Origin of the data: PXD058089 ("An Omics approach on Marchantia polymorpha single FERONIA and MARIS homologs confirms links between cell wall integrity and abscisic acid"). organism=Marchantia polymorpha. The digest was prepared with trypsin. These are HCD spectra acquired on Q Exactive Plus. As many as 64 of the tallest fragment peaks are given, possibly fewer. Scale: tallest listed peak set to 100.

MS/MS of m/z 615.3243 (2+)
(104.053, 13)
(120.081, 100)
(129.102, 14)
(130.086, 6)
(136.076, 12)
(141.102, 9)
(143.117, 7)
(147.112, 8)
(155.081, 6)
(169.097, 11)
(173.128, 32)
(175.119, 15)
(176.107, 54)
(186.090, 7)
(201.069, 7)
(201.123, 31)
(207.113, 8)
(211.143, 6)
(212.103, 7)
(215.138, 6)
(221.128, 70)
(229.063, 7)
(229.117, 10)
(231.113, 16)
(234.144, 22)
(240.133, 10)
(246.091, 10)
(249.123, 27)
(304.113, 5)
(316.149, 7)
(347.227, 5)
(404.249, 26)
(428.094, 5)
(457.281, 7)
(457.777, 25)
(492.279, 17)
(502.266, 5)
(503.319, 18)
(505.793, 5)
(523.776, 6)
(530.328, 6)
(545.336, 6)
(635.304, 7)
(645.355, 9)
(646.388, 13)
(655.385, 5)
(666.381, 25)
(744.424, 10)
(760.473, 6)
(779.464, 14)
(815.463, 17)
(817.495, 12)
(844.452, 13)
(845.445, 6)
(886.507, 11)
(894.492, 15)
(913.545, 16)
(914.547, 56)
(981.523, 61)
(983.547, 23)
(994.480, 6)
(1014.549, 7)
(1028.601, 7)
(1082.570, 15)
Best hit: FTSDLYVGISK
Confidence: very strong, 99%
Molecular formula: C57H88N12O18 | Theoretical neutral mass: 1228.6340 Da | Precursor mass error: +0.1 ppm | Intensity explained: 52% | Order taken from the database: none
Explained peaks: F immonium at 120.081, a2 at 221.128, y9 at 981.523, int(IS-28) at 173.128, int(IS) at 201.123, b2 at 249.123, y4 at 404.249, y6 at 666.381, y2 at 234.144, y5 at 503.319, b2-18 at 231.113, y10 at 1082.570, y8 at 894.492, y1-18 at 129.102, y7 at 779.464, Y immonium at 136.076, int(DL) at 229.117, y1 at 147.112, int(SDL) at 316.149, y1-17 at 130.086, int(TSD) at 304.113, y3 at 347.227